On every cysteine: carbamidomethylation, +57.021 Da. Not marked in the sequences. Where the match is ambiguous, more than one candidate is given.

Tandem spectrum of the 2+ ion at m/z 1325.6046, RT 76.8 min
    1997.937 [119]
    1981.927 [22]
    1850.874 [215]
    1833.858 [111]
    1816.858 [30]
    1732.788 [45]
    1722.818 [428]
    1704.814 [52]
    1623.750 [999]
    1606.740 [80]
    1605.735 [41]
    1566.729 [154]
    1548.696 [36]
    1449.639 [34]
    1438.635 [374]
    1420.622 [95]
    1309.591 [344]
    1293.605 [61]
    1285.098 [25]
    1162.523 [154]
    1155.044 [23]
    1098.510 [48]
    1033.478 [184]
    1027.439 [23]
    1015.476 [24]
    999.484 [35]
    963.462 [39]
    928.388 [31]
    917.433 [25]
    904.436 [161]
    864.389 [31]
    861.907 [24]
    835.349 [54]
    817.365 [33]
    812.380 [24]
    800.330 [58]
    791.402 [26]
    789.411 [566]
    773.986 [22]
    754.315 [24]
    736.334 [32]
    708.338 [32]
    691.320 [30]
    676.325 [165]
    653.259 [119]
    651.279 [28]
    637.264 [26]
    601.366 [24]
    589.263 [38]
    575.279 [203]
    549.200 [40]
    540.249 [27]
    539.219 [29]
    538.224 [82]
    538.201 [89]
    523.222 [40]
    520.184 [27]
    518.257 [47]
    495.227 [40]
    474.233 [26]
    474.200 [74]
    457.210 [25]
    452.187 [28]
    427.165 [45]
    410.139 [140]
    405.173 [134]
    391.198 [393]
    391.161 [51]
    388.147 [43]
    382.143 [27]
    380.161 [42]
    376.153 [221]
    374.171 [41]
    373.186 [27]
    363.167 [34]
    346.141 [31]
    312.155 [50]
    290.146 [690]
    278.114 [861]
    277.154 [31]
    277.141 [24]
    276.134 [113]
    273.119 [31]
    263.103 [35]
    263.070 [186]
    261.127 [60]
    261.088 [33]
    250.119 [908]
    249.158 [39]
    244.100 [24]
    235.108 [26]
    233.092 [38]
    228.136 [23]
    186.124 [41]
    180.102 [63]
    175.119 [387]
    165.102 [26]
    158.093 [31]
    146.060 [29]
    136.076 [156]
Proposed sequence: NYIM(ox)DFQVGKEFEEDLTGIDDR
Probability correct: 99%
Modifications: oxidation on M4; Elemental formula: C115H172N28O42S; Monoisotopic mass: 2649.1905 Da; Intensity explained: 86%; Bond coverage: 19 of 21; Observed mass: 2649.195 Da
Annotation: 136.076 Imm-Y, 158.093 y1-NH3, 175.119 y1, 186.124 GK internal, 228.136 QV internal, 235.108 DF-CO internal, 249.158 YI-CO internal, 250.119 a2, 261.088 b2-NH3, 261.127 IM(ox) internal, 263.070 M(ox)D internal, 263.103 DF internal, 273.119 y2-NH3, 276.134 FQ internal, 277.154 YI internal, 278.114 b2, 290.146 y2, 373.186 b3-H2O, 374.171 b3-NH3, 376.153 IM(ox)D internal, 388.147 y3-NH3, 391.161 DFQ internal, 391.198 b3, 405.173 y3, 410.139 M(ox)DF internal, 474.233 b4-CH4SO, 518.257 y4, 523.222 IM(ox)DF internal, 539.219 YIM(ox)D internal, 575.279 y5, 589.263 b5-CH4SO, 653.259 b5, 676.325 y6, 736.334 b12-NH3++, 789.411 y7, 800.330 b6, 812.380 y14++, 861.907 y15++, 864.389 b7-CH4SO, 904.436 y8, 917.433 y16-NH3++, 928.388 b7, 963.462 b8-CH4SO, 999.484 y17++, 1015.476 y9-H2O, 1033.478 y9, 1162.523 y10, 1293.605 precursor-CH4SO++, 1309.591 y11, 1420.622 y12-H2O, 1438.635 y12, 1566.729 y13, 1605.735 y14-H2O, 1623.750 y14, 1704.814 y15-H2O, 1722.818 y15, 1833.858 y16-NH3, 1850.874 y16, 1997.937 y17

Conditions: Source species: Homo sapiens. Sample details: clinical group: histologically normal; time: fetal; material: gut; extract: SDS-PAGE gel protein fractionation; method: gel fractionation, LTQ Orbitrap Velos; fraction: 23. Digestion: trypsin. These are HCD spectra.